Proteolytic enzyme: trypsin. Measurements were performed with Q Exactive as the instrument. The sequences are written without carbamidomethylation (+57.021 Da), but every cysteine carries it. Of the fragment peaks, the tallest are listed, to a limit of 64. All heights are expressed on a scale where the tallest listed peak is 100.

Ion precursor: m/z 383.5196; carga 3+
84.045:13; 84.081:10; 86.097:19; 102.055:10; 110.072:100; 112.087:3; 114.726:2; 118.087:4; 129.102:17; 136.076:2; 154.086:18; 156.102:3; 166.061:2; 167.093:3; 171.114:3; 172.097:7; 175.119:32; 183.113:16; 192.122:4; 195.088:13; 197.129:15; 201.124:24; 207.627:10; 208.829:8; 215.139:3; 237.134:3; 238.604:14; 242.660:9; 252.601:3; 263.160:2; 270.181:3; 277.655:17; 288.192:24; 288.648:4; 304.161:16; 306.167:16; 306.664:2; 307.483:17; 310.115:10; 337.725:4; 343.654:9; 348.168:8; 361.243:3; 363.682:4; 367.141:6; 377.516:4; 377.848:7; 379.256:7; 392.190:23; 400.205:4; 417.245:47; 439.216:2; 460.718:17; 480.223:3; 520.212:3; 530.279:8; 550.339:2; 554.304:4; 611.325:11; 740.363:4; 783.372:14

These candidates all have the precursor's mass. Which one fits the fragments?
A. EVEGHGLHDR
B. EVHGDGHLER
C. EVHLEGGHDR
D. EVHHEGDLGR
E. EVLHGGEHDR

B, peptide EVHGDGHLER. Matched b and y ions per candidate: 2 for A, 11 for B, 4 for C, 4 for D and 2 for E.

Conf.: near certain
Assignments: 175.119 (y1) | 304.161 (y2) | 417.245 (y3) | 554.304 (y4) | 277.655 (y4^2) | 611.325 (y5) | 306.167 (y5^2) | 363.682 (y6^2) | 783.372 (y7) | 392.190 (y7^2) | 460.718 (y8^2) | 307.483 (y8^3) | 348.168 (b3-H2O) | 520.212 (b5-H2O) | 102.055 (a1) | 201.124 (a2) | 377.516 (p-H2O^3) | 167.093 (int. HG-CO) | 195.088 (int. HG) | 237.134 (int. VH) | 310.115 (int. HGD) | 84.045 (imm E-H2O) | 86.097 (imm L/I) | 110.072 (imm H) | 112.087 (imm R-NH3)